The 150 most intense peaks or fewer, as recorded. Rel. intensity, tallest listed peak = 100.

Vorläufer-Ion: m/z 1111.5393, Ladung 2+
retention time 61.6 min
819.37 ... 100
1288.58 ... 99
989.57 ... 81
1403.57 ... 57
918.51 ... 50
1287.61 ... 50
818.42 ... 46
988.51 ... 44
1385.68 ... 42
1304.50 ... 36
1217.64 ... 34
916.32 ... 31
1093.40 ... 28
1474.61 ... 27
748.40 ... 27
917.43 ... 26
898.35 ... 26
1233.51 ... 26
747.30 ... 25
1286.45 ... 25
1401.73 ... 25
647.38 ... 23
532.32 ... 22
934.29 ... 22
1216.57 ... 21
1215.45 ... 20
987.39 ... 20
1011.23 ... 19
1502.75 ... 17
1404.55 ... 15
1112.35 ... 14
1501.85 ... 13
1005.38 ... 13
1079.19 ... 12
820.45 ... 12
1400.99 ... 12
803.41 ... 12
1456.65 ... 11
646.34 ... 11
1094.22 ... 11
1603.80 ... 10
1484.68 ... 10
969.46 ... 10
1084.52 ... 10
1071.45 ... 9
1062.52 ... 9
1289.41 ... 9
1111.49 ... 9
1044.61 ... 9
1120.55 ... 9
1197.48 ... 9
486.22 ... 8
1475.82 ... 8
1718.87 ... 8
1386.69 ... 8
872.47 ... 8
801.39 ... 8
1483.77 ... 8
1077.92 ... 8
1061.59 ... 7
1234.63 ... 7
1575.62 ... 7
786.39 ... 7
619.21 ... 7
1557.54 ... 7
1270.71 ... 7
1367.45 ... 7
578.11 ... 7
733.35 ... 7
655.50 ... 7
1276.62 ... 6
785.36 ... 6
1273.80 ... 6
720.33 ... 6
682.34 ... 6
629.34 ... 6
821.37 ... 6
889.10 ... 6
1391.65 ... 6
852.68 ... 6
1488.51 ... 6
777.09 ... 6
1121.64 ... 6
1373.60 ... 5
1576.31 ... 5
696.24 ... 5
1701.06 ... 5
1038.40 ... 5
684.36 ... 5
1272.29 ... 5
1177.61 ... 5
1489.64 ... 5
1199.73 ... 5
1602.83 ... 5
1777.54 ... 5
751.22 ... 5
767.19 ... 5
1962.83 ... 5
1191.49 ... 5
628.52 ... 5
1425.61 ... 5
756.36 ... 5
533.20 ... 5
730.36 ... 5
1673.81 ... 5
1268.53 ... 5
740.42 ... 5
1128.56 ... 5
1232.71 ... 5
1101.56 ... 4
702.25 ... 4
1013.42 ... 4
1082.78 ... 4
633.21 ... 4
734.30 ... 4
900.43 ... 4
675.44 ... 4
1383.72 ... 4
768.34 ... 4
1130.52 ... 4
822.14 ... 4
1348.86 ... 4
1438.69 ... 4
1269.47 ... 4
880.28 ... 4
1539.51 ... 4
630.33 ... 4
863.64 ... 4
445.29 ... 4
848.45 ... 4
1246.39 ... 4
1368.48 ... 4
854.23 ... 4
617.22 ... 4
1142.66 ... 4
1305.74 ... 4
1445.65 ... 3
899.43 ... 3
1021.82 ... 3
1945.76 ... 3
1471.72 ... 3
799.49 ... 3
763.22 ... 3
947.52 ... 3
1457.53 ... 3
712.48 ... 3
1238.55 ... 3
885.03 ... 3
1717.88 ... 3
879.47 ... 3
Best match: SGETEDTTIADIAVATN[Deamidated]SGQIK
Confidence: 0.90
Next best: SGETEDTTIADIAVATNSGQ[Deamidated]IK (0.05)
Too few site-determining ions to place the modification firmly.
Elemental formula: C91H152N24O40
Calculated monoisotopic mass: 2221.0598 Da
Error: +1.9 ppm
Explained intensity: 56%
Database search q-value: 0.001
Peak assignments for the first candidate: 445.29 [y4] | 532.32 [y5 +S] | 647.38 [y6 +N[Deamidated]] | 748.40 [y7 +T] | 819.37 [y8 +A] | 918.51 [y9 +V] | 989.57 [y10 +A] | 1217.64 [y12 +DI] | 1288.58 [y13 +A] | 1401.73 [y14 +I] | 1502.75 [y15 +T] | 1603.80 [y16 +T] | 1718.87 [y17 +D] | 619.21 [b6] | 720.33 [b7 +T] | 934.29 [b9 +TI] | 1005.38 [b10 +A] | 1120.55 [b11 +D] | 1233.51 [b12 +I] | 1304.50 [b13 +A] | 1403.57 [b14 +V] | 1474.61 [b15 +A] | 1575.62 [b16 +T] | 1962.83 [b20] | 629.34 [y6-H2O] | 730.36 [y7-H2O] | 801.39 [y8-H2O] | 900.43 [y9-H2O] | 1084.52 [y11-H2O] | 1270.71 [y13-H2O] | 1383.72 [y14-H2O] | 1484.68 [y15-H2O] | 486.22 [b5-H2O] | 702.25 [b7-H2O] | 803.41 [b8-H2O] | 916.32 [b9-H2O] | 987.39 [b10-H2O] | 1215.45 [b12-H2O] | 1286.45 [b13-H2O] | 1385.68 [b14-H2O] | 1456.65 [b15-H2O] | 1945.76 [b20-NH3] | 533.20 [y5 isotope] | 820.45 [y8 isotope] | 1121.64 [b11 isotope] | 1234.63 [b12 isotope] | 1289.41 [y13 isotope] | 1386.69 [b14-H2O isotope] | 1404.55 [b14 isotope] | 1457.53 [b15-H2O isotope]

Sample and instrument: Digested with trypsin. Instrument = LTQ Orbitrap Velos; fragmentation = CID. Fragment tolerance: 0.5 m/z.